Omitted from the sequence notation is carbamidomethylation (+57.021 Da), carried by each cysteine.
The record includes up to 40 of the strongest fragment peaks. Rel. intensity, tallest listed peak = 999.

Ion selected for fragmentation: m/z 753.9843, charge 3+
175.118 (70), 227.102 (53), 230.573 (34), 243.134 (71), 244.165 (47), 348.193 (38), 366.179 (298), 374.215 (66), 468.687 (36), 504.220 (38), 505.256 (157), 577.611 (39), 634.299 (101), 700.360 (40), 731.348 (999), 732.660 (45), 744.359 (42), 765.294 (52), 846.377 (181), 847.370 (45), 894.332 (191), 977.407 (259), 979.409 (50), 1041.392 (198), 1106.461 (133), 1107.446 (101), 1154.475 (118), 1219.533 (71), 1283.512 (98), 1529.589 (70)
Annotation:
175.118	y(1)
227.102	internal PE
243.134	internal LE
366.179	y(6)^2
374.215	y(3)
504.220	b(4)
505.256	y(4)
634.299	y(5)
731.348	y(6)
765.294	b(6)
846.377	y(7)
894.332	b(7)
977.407	y(8)
1041.392	b(8)
1106.461	y(9)
1154.475	b(9)
1219.533	y(10)
1283.512	b(10)
1529.589	b(12)
Possible identities:
1) KMDENM[+15.9949]EFLEMDPEMAQR - 0.60
2) KM[+15.9949]DENMEFLEMDPEMAQR - 0.35
Same sequence; the site is what is uncertain.
Species: Bacillus atrophaeus

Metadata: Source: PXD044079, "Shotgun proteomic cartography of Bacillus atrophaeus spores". The origin of the sample is Bacillus atrophaeus ATCC 9372. Sample details: strain: ATCC 9372; material: spores; extract: SDS-PAGE single band, trypsin digest. Peptides were generated by digestion with trypsin. Recorded on Q Exactive HF.